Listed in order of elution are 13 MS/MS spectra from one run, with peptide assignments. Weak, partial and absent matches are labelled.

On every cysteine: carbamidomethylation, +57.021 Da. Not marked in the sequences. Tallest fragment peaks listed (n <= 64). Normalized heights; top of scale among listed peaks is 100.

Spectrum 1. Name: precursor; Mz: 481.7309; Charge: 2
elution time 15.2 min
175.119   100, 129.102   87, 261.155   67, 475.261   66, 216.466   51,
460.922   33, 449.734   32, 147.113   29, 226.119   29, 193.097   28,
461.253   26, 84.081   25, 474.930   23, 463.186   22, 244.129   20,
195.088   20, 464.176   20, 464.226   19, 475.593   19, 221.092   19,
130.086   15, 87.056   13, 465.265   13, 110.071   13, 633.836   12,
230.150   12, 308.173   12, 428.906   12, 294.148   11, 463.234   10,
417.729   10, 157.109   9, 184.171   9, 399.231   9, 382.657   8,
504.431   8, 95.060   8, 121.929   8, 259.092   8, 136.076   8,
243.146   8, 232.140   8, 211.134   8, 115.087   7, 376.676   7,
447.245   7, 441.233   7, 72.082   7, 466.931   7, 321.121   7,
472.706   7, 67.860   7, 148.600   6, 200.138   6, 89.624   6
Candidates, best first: none found

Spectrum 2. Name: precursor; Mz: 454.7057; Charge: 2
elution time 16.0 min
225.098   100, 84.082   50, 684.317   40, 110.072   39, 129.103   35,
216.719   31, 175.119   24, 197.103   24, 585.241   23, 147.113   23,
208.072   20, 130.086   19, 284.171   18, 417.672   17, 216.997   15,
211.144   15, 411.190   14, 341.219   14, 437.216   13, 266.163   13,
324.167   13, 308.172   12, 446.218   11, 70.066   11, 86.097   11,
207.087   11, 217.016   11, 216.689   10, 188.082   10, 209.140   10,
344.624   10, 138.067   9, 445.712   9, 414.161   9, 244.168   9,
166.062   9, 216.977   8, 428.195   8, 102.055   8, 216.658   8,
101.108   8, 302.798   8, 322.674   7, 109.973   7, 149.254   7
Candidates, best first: {"SHVYSCR": "favoured, 70%"}
Identified fragments:
225.098,b2
684.317,y5
110.072,imm. H
175.119,y1
197.103,a2
585.241,y4
411.190,y6++
324.167,b3
207.087,b2-H2O

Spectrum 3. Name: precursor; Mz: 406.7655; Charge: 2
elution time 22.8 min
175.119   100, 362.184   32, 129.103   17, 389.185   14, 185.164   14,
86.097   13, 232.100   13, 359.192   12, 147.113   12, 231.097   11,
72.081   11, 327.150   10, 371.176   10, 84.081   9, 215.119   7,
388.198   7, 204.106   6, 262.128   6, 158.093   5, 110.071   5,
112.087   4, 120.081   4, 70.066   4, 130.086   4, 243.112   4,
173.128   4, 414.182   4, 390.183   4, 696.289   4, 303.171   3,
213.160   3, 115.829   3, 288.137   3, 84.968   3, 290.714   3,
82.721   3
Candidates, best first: no peptide assigned

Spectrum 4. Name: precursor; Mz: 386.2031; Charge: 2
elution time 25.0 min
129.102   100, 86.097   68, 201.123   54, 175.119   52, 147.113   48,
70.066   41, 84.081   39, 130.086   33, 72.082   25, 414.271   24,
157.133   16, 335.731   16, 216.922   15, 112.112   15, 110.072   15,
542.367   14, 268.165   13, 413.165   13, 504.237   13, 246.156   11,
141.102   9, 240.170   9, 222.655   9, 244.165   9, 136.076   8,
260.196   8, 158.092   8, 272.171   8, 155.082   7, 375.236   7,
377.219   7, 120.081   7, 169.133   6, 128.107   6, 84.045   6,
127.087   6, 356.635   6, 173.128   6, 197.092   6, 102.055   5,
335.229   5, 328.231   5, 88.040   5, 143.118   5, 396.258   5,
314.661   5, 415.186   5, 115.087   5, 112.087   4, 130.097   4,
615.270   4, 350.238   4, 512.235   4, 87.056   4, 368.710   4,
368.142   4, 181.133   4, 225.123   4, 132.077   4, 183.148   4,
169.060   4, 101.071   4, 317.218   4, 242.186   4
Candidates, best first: unidentified

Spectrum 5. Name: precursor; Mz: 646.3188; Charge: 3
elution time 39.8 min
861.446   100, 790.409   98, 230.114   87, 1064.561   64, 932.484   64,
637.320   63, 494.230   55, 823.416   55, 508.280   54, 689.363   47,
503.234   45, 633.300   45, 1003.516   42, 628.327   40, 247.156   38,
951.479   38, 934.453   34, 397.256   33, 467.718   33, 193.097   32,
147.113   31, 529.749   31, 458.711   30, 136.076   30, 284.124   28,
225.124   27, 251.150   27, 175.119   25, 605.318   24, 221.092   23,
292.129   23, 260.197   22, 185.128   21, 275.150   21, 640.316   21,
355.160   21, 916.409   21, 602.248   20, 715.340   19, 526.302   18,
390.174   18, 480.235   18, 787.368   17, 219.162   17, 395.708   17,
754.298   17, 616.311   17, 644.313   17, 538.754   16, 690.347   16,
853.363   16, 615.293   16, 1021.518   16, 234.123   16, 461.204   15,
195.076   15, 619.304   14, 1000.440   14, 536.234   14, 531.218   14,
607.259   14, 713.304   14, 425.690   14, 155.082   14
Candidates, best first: no peptide assigned

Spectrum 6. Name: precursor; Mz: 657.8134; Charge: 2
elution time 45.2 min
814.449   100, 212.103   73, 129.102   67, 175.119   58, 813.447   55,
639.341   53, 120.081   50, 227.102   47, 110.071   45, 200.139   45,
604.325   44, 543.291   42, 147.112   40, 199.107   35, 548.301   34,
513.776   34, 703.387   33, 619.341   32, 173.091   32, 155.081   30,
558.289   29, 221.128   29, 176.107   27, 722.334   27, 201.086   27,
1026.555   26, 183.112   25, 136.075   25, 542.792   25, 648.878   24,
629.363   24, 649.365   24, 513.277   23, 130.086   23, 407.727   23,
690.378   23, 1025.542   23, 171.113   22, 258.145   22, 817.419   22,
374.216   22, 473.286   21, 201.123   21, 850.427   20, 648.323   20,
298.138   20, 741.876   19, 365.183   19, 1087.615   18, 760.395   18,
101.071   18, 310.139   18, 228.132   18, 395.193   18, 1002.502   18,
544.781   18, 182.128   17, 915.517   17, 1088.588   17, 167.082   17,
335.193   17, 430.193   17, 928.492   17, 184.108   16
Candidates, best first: {"FTSEM(ox)VMVQAR": "probable, 90%"}
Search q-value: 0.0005
Identified fragments:
175.119,y1
120.081,imm. F
604.325,y5
703.387,y6
221.128,a2
374.216,y3
473.286,y4
850.427,y7
101.071,imm. Q
1002.502,y9-CH4SO

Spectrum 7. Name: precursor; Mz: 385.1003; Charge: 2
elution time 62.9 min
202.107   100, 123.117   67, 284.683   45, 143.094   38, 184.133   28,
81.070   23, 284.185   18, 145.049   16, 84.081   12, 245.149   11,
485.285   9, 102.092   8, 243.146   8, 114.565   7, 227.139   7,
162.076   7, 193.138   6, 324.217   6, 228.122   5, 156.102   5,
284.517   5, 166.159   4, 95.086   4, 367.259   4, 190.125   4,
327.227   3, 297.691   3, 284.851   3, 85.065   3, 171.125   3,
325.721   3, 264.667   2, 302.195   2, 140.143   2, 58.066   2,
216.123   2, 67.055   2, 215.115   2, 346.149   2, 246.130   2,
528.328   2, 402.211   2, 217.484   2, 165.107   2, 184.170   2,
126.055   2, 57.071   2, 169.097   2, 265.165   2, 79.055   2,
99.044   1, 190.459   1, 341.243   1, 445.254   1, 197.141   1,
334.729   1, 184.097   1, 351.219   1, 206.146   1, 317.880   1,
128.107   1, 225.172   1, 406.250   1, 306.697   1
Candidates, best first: unidentified

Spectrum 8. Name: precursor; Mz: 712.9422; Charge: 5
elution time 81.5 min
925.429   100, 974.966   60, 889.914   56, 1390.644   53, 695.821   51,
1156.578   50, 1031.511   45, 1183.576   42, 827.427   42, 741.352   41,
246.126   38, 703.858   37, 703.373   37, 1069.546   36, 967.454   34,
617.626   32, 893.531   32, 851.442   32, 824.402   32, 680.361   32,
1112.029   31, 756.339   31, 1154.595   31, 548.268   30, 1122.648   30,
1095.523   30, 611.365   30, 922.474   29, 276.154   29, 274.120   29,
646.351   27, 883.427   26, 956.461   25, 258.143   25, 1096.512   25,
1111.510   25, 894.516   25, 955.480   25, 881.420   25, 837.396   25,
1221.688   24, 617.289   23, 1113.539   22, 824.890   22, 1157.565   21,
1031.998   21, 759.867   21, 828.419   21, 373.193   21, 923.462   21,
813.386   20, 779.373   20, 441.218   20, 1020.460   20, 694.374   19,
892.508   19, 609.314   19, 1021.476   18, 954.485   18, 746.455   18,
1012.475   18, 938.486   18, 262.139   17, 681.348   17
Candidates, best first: {"DVM(ox)QNHLLQMLCLVAMEKPATTGSDDVRDEK": "probable, 90%"}
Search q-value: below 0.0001
Identified fragments:
925.429,y17++
974.966,y18++
889.914,y16++
1390.644,y13
695.821,y13++
1031.511,y19++
741.352,y20+++
967.454,b8
617.626,y17+++ iso1
824.402,y15++
548.268,b9++
1095.523,b9
276.154,y2
646.351,y5
883.427,b15-NH3++
258.143,y2-H2O
1111.510,y20++
617.289,y17+++
759.867,y14++
1020.460,y9

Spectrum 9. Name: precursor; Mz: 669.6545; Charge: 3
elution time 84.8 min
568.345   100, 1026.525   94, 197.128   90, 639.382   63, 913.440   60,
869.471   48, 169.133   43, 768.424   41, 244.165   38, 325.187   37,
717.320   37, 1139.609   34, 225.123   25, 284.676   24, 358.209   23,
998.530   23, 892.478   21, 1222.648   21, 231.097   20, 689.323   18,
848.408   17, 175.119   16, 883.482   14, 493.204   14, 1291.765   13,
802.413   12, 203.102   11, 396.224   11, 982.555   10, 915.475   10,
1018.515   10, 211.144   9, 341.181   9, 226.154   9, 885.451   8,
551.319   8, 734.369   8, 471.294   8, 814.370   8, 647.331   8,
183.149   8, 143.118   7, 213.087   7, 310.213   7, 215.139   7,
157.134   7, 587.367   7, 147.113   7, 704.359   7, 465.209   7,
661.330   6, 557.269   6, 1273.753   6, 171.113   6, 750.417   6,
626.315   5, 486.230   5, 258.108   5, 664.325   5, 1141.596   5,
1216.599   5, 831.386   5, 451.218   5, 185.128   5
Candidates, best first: {"GIQEIGEMMGLNSTELER": "probable, 90%"}
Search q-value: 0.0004
Identified fragments:
848.408,y7
175.119,y1
1018.515,y9
734.369,y6
647.331,y5
143.118,a2
171.113,b2
831.386,y7-NH3

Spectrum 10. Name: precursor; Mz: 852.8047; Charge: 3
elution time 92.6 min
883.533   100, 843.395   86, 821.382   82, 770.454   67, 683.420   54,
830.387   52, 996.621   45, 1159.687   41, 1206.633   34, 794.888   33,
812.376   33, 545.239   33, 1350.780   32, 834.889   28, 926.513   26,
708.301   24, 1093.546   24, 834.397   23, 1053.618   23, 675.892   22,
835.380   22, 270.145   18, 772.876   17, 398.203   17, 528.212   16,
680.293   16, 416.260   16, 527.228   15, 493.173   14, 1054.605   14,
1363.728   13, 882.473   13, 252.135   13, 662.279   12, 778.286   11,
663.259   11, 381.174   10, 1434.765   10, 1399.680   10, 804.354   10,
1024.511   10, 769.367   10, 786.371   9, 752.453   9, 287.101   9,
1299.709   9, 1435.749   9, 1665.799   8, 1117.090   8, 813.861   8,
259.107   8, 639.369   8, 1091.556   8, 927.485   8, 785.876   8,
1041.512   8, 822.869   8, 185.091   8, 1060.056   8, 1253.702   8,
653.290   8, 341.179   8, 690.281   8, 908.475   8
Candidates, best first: {"AGPVLSVSHGMGIPSIGIMLHELIK": "uncertain, 60%"}
Identified fragments:
1206.633,b13
1350.780,y12
1093.546,b12
1053.618,y9
675.892,y12++
752.453,y6
1060.056,y20++

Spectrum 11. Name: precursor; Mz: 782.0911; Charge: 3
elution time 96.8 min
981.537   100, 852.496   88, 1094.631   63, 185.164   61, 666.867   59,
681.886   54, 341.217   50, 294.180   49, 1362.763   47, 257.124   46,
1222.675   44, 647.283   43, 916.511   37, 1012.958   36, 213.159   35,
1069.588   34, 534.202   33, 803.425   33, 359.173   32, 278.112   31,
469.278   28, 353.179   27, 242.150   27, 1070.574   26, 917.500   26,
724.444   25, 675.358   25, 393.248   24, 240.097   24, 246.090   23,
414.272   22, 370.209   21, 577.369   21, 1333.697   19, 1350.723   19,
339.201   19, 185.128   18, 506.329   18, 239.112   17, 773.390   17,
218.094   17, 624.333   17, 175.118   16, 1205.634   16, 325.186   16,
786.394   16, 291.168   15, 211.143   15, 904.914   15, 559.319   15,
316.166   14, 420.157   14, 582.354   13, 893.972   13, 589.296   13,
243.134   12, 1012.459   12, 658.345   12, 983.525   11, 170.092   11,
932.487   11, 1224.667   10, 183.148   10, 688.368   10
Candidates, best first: {"NMLPSTPLQPPVPNLLEDIQK": "uncertain, 60%"}
Identified fragments:
681.886,y12++
1362.763,y12
1069.588,y9
359.173,b3
246.090,b2
218.094,a2
Looks chimeric with: VIQQLEGAFALVFK, charge 2, m/z 781.95; its peaks: b2 213.159, y2 294.180, b3 341.217, y3 393.248, b4 469.278, y5 577.369, y8 852.496, y9 981.537, y11 1222.675

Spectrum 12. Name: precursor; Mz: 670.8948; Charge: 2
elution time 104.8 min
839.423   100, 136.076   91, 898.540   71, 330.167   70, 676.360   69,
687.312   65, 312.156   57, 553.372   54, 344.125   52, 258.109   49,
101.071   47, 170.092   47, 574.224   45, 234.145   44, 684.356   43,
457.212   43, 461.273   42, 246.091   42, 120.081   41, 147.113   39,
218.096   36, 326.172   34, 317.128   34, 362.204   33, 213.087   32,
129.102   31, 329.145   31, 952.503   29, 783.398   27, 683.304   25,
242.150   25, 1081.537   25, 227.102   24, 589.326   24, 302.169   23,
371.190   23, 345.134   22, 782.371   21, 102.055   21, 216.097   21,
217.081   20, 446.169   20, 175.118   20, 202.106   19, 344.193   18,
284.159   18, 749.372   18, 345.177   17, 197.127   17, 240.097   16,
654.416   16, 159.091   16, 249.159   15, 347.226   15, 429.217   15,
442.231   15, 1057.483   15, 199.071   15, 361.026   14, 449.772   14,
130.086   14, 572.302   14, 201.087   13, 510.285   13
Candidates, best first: {"(ac)-SSILPFTPPIVK": "probable, 95%"}
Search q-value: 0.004
Identified fragments:
898.540,y8
330.167,b3
312.156,b3-H2O
553.372,y5
120.081,imm. F
147.113,y1
129.102,y1-H2O
302.169,a3
102.055,a1
217.081,b2
654.416,y6
199.071,b2-H2O
449.772,y8++
130.086,y1-NH3
Looks chimeric with: NMAEQIIQEIYSQVQSK, charge 3, m/z 670.34; its peaks: y2 234.145, b2 246.091, b3 317.128, y3 362.204, b4 446.169, y4 461.273, y5 589.326, y6 676.360, b6 687.312, y7 839.423, y8 952.503

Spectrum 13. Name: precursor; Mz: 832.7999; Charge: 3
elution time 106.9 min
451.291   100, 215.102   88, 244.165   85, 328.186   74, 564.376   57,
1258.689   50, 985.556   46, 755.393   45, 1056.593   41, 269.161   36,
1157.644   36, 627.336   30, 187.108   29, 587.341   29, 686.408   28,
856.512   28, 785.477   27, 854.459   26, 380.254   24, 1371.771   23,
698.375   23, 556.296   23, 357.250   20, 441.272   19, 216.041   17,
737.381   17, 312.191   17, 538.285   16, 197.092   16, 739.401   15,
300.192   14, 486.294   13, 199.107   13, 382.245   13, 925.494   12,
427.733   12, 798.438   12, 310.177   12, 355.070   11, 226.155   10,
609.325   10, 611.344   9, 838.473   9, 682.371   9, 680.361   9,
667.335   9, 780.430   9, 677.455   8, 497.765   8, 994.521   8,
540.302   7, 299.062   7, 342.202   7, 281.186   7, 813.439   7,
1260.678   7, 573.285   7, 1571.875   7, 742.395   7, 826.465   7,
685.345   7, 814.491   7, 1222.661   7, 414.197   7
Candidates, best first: no reliable match

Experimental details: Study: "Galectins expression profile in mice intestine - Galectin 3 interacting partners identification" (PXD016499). Organism of origin: Mus musculus. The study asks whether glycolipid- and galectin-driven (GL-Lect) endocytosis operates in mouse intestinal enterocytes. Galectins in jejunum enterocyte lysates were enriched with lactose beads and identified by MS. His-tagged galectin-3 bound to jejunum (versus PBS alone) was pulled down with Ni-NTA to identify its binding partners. Conditions of this sample: strain: C57BL/6; material: jejunum enterocytes. Digested with trypsin. The data were collected using HCD fragmentation.